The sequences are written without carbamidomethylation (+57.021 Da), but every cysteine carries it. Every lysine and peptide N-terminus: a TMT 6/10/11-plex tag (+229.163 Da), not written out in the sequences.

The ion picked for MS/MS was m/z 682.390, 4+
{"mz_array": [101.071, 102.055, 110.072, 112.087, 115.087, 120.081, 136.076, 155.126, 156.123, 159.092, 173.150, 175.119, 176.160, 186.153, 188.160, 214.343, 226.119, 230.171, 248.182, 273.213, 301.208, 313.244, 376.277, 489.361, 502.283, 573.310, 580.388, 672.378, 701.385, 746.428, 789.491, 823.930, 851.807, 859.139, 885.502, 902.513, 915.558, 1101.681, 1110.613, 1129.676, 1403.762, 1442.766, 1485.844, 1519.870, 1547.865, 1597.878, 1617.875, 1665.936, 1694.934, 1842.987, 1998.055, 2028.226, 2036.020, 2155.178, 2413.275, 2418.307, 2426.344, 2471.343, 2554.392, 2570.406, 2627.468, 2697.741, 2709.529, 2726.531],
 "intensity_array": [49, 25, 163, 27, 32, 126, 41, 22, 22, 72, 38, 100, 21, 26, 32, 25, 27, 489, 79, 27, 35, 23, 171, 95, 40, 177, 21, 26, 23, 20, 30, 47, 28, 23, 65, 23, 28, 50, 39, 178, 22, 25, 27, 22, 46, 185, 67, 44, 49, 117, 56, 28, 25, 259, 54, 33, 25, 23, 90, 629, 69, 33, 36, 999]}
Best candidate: ASNAQAKPSSFFLQMQKR
Probability: 90%
Calculated monoisotopic mass: 2725.5306 Da; Matched intensity: 45%; Protein match: Cordon-bleu protein-like 1 (COBLL1, Q53SF7); Residues: 857-874; Protein's organism: Homo sapiens; Order not fixed by the main ion series: S2-N3, A4-Q5, A6-K7, P8-F11, L13-K17
Interpreted peaks: 101.07 [immonium Q], 112.09 [immonium R-NH3], 120.08 [immonium F], 175.12 [y1], 230.17 [tag ion], 273.21 [a1], 301.21 [b1], 502.28 [b3], 701.39 [b5], 902.51 [y5-NH3], 1101.68 [a7], 1129.68 [b7], 1519.87 [a11], 1547.87 [b11], 1597.88 [y11], 1694.93 [b12], 2426.34 [y17], 2726.53 [parent]

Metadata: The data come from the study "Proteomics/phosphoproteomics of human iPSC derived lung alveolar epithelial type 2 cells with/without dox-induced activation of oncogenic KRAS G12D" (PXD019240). Sample organism: Homo sapiens. Sample details: strain: iPSC line with NKX2-1 GFP and SFTPC tdTomato reporters; material: iPSC-derived alveolar epithelial type 2 cells; genotype: doxycycline-inducible KRAS G12D in AAVS1; extract: whole proteome; tmt mix: doxycycline vs vehicle. The enzyme used for digestion was trypsin. The mass spectrometer was Q Exactive HF-X. The software merged each recognised isotope cluster into one peak at charge 1.